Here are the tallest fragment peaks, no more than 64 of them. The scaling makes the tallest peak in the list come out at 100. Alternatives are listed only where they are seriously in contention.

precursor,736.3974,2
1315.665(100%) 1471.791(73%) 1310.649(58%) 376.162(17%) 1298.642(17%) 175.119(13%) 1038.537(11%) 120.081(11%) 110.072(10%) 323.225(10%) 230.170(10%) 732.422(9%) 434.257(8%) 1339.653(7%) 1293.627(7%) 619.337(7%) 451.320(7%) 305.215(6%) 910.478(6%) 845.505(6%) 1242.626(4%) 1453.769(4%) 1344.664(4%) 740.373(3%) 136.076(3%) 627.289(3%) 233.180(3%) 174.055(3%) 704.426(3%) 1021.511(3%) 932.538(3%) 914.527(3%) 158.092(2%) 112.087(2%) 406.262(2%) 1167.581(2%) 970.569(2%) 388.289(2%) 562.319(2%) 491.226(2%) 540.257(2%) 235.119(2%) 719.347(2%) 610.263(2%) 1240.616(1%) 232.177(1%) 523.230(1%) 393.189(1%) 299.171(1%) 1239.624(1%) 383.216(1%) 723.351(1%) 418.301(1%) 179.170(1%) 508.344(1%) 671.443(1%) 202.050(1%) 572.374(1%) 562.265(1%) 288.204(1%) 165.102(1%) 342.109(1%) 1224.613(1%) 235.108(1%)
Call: [+304.2071]-EQGIISFW[+31.9898]R (45%) or [+304.2071]-EQGILSFW[+31.9898]R (45%)
The I/L forms fit the peaks equally well.
Assignments for the first candidate: 112.087 is imm(R-NH3); 120.081 is imm(F); 158.092 is y1-NH3; 175.119 is y1; 299.171 is internal QGI; 305.215 is cleaved tag; 376.162 is y2-NH3; 393.189 is y2; 406.262 is a1; 434.257 is b1; 523.230 is y3-NH3; 540.257 is y3; 562.319 is b2; 610.263 is y4-NH3; 619.337 is b3; 627.289 is y4; 704.426 is a4; 723.351 is y5-NH3; 732.422 is b4; 740.373 is y5; 845.505 is b5; 910.478 is y7; 914.527 is b6-H2O; 932.538 is b6; 1021.511 is y8-NH3; 1038.537 is y8; 1471.791 is parent

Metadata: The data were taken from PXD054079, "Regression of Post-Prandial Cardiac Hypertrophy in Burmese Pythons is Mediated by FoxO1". Origin (species): Python bivittatus. Sample details: material: heart ventricle tissue; mixed: pooled feeding timepoints (TMT multiplex). Digestion: trypsin. Run on Q Exactive HF-X. Charge deconvolution was applied to those fragments whose charge was readable.